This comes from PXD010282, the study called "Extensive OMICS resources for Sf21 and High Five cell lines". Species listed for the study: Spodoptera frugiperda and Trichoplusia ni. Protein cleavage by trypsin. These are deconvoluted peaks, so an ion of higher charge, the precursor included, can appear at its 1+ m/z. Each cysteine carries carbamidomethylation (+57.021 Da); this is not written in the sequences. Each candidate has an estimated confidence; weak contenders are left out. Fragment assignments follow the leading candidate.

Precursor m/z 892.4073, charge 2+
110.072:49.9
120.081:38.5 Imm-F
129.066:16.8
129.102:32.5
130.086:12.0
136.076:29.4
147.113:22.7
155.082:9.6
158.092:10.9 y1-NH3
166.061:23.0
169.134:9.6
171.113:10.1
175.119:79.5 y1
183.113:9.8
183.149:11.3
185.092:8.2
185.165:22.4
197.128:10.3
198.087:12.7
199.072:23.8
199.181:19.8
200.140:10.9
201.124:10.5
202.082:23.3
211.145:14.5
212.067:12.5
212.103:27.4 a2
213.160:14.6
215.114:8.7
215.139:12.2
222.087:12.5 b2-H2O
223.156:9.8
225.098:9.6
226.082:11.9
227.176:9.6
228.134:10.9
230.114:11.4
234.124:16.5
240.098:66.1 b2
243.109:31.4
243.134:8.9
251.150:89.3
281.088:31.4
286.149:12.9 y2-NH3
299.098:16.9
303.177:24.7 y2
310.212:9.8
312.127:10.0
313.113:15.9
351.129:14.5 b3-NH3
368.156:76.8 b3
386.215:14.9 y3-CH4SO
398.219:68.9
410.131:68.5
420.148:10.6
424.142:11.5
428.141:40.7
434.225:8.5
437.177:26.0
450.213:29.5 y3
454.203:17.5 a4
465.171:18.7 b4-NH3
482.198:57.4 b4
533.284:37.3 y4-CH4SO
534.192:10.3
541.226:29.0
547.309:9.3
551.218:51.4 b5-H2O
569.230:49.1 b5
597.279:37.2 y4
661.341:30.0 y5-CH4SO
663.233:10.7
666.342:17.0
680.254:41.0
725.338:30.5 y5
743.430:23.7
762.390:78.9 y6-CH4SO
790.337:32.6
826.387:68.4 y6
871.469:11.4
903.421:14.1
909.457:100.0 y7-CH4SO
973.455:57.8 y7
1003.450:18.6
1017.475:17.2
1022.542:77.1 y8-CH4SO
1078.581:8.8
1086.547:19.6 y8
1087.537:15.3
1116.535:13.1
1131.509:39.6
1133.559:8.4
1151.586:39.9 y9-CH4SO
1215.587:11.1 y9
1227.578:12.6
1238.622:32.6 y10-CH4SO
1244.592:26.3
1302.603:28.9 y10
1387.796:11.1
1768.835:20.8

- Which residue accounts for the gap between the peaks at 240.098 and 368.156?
  The distance between the peaks is 128.058, which fits the residue mass of glutamine (Q), 128.059.

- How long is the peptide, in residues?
  Peptide length = 14 residues.

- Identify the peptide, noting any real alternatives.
  (pyro)-QQQNSELFTQFM(ox)QR
Conf.: firm

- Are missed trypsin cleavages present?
  It has none.

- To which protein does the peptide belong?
  Ubiquilin-4 (LOC118273975, A0A9R0DBE0, Spodoptera frugiperda), residues 445 to 458.

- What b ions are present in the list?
  b2, b3, b4 and b5.